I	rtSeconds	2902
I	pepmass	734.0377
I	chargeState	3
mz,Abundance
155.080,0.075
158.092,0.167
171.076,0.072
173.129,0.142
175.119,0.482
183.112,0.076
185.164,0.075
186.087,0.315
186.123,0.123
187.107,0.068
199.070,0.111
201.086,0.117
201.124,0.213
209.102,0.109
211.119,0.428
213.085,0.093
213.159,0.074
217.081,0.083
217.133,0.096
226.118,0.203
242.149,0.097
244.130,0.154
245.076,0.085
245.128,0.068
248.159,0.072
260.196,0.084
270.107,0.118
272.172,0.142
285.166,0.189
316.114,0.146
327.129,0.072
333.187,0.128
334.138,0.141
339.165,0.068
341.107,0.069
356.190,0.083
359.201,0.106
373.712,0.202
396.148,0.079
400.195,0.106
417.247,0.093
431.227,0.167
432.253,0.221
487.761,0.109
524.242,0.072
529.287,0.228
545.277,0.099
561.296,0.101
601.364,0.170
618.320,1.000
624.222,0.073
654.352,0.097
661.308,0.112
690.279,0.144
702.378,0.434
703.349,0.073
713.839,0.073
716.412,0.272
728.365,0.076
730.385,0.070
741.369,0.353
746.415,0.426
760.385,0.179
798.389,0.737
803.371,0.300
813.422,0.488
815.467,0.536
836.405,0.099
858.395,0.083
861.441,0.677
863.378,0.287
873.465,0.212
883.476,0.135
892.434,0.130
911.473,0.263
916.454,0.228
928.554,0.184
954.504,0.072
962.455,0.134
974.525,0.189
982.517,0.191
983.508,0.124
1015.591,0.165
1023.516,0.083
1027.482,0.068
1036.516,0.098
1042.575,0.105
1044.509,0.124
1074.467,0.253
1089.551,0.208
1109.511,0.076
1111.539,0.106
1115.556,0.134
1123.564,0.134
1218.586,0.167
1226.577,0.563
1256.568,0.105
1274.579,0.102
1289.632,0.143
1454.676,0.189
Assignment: (+57.02)-ARPFPDGLAEDIDKGEVSAR
ID confidence: 0.80
Explained peaks: 618.320 -> y6, 798.389 -> b7, 861.441 -> y8, 1226.577 -> b11, 175.119 -> y1, 746.415 -> y7, 741.369 -> b6, 911.473 -> b8, 529.287 -> b4, 432.253 -> y4, 1089.551 -> y10, 373.712 -> y7^2, 982.517 -> b9, 285.166 -> b2, 1454.676 -> b13, 974.525 -> y9, 1218.586 -> y11, 158.092 -> y1-17, 431.227 -> y8^2, 244.130 -> DK internal, 316.114 -> AED internal, 1289.632 -> y12, 883.476 -> a8, 333.187 -> y3, 186.123 -> KG internal, 270.107 -> PDG internal, 201.086 -> AE internal, 487.761 -> y9^2, 1111.539 -> b10, 561.296 -> y5, 545.277 -> y10^2, 836.405 -> y16^2, 1036.516 -> y19^2, 242.149 -> GLA internal, 217.133 -> PF-28 internal, 213.085 -> PD internal, 245.076 -> ED internal, 217.081 -> ED-28 internal, 728.365 -> parent-17^3, 730.385 -> y14^2, 187.107 -> VS internal, 245.128 -> PF internal

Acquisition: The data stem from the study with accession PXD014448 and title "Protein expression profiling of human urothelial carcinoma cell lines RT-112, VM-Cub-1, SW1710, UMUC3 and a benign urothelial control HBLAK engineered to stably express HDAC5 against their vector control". The biological material was derived from Homo sapiens. Sample conditions: strain: RT-112; material: cultured cells; genotype: HDAC5 overexpression (lentiviral); health: urothelial carcinoma; medium: DMEM GlutaMAX with 10% fetal calf serum. Protease used: trypsin. Instrument: Q Exactive; fragmentation: HCD.